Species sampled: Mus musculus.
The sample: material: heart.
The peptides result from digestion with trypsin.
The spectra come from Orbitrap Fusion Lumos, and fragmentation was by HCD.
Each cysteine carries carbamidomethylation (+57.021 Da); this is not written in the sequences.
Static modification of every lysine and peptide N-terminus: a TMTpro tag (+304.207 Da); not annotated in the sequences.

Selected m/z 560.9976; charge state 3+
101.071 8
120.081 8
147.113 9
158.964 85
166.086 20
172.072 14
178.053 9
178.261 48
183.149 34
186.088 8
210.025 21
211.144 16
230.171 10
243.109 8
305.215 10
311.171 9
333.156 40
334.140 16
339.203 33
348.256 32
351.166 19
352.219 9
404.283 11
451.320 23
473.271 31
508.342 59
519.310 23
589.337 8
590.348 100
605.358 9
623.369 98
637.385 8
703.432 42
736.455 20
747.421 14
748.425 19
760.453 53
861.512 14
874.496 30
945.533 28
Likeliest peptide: VDALGNAIDGK, 0.99
Elemental formula: C61[13C]14H127N15[15N]4O23
Theoretical neutral mass: 1679.9703 Da
Mass error: +0.4 ppm
Backbone bonds with an ion: 10 of 10
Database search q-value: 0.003
From protein: ATP synthase F(1) complex subunit alpha, mitochondrial (Atp5f1a, Q03265)
Location: 151-161
Protein's organism: Mus musculus
Precursor neutral mass: 1679.971 Da
Termini: one end was not made by the enzyme
Peak identities: 172.07 int GN | 186.09 int NA | 243.11 int GNA | 305.22 cleaved tag | 404.28 b1 | 451.32 y1 | 508.34 y2 | 519.31 b2 | 590.35 b3 | 605.36 y3-H2O | 623.37 y3 | 703.43 b4 | 736.46 y4 | 760.45 b5 | 874.50 b6 | 945.53 b7